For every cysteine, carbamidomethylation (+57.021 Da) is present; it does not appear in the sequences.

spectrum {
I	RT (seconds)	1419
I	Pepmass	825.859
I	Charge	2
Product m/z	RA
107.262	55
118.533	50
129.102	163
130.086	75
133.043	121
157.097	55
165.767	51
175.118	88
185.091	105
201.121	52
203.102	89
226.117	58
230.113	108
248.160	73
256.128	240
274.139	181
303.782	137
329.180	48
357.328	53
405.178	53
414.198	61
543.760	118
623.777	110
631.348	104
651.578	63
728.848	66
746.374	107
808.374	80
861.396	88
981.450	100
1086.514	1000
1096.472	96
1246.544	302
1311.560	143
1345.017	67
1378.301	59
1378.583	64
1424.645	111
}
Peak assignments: 133.043 [immonium C(cam)], 175.118 [y1], 185.091 [b2-H2O], 203.102 [b2], 226.117 [int(PQ)], 256.128 [b3-H2O], 274.139 [b3], 329.180 [int(NTI)], 405.178 [b4], 543.760 [y9 2+], 623.777 [y10 2+], 631.348 [y5], 746.374 [y6], 861.396 [y7], 1086.514 [y9], 1246.544 [y10]
Match: TTAMCPQDDQNTIR
Confidence: 0.99
PTMs: only the fixed ones; Bonds covered: 8 of 13; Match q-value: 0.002; From protein: Collagen alpha-1(XV) chain-like (LOC116299675, A0A6P8IAL6); Termini: one end was not made by the enzyme; Residues whose order the peaks leave open: P6-Q7, Q10-I13

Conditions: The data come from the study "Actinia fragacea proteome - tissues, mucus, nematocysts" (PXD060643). The biological source of the sample is Actinia fragacea. The proteins had been digested by trypsin. How were the spectra acquired? On Q Exactive HF, using HCD.